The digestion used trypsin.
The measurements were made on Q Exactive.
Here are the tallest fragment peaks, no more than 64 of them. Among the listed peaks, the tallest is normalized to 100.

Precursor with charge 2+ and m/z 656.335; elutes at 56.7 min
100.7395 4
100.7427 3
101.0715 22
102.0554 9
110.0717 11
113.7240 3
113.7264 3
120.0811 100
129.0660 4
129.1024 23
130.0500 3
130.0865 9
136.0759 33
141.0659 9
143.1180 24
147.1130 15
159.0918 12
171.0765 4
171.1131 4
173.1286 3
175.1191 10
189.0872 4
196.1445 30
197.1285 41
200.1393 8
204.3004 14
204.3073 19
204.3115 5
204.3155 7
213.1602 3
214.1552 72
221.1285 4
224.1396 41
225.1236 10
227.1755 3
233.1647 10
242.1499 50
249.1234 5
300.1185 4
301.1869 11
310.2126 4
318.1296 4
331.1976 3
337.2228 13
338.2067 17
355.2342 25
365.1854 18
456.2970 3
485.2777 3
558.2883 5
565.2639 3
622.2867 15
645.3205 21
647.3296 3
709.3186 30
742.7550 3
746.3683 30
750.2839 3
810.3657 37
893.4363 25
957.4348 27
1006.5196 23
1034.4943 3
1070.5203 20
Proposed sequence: QLLFTSGAEM[Oxidation]AK
Probability correct: 99%
Other possibilities: -
Mods: oxidation on M10
Chemical formula: C57H94N14O19S
Calculated mass: 1310.6540 Da
Matched intensity: 72%
Bond coverage: 8 of 11
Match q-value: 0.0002
Order not shown by the fragments: Q1-L2, A8-E9, M10-A11
Fragment ions: 101.0715 is a1+ | 102.0554 is imm E | 120.0811 is imm F | 129.0660 is int. GA | 129.1024 is y1-H2O+ | 130.0865 is y1-NH3+ | 147.1130 is y1+ | 171.0765 is int. TS-H2O | 189.0872 is int. TS | 200.1393 is y2-H2O+ | 214.1552 is a2+ | 221.1285 is int. FT-CO | 224.1396 is b2-H2O+ | 225.1236 is b2-NH3+ | 227.1755 is int. LL | 242.1499 is b2+ | 249.1234 is int. FT | 301.1869 is y3-CH4SO+ | 337.2228 is b3-H2O+ | 338.2067 is b3-NH3+ | 355.2342 is b3+ | 365.1854 is y3+ | 485.2777 is b4-NH3+ | 558.2883 is y6-CH4SO+ | 565.2639 is y5+ | 622.2867 is y6+ | 645.3205 is y7-CH4SO+ | 647.3296 is p-H2O++ | 709.3186 is y7+ | 746.3683 is y8-CH4SO+ | 810.3657 is y8+ | 893.4363 is y9-CH4SO+ | 957.4348 is y9+ | 1006.5196 is y10-CH4SO+ | 1070.5203 is y10+